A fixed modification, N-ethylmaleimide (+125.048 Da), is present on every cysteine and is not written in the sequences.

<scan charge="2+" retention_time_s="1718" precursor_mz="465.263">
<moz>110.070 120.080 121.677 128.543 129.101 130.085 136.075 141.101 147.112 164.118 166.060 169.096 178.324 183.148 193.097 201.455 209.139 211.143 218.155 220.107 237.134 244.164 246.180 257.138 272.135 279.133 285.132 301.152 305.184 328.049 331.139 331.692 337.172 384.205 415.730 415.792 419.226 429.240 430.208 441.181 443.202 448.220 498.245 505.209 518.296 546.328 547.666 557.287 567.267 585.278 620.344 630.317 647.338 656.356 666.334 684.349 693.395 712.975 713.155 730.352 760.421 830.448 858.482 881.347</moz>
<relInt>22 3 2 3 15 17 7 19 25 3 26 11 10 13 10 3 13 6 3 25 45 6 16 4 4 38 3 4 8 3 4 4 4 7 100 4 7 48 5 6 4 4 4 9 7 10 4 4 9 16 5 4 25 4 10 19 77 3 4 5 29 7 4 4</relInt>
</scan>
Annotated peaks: y1 +K (147.112); y2 +V (246.180); y5 +NSV (546.328); y6 +F (693.395); y7 +H (830.448); y7(2+) (415.730); b2 +VH (237.134); b3 +F (384.205); b4 +N (498.245); b5 +S (585.278); b6 +V (684.349); y1-H2O (129.101); y1-NH3 (130.085); b5-H2O (567.267); b6-H2O (666.334); a2 (209.139); a5 (557.287); a6 (656.356); int HF-CO (257.138); int HF (285.132); int NSV (301.152); int FNSV (448.220); Imm-H (110.070); Imm-F (120.080)
Candidate peptides: {"VHFNSVVK": "99%"}
Modified residues: none | Intensity explained: 53% | Cleavages seen: 7 of 7 | Source protein: Uncharacterized protein (FGENESH: predicted gene_5.338, A0A0K3CED9) | Position in protein: 178-185 | Precursor neutral mass: 928.511 Da | Order taken from the database: none
Another precursor seems to contribute: APLEVNTGK [z=2] - b2 (169.096); y3 (305.184); y4 (419.226); y5 (518.296); y6 (647.338); y7 (760.421)

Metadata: Species in the dataset: Yarrowia lipolytica and Rhodotorula toruloides. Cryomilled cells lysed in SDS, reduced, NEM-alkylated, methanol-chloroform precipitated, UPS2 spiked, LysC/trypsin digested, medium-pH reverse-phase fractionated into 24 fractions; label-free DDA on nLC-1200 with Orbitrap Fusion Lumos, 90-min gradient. Experimental condition: strain: IFO0880; material: cells; method: label-free data-dependent acquisition, Orbitrap Fusion Lumos. The protease used was trypsin. MS/MS fragmentation: HCD.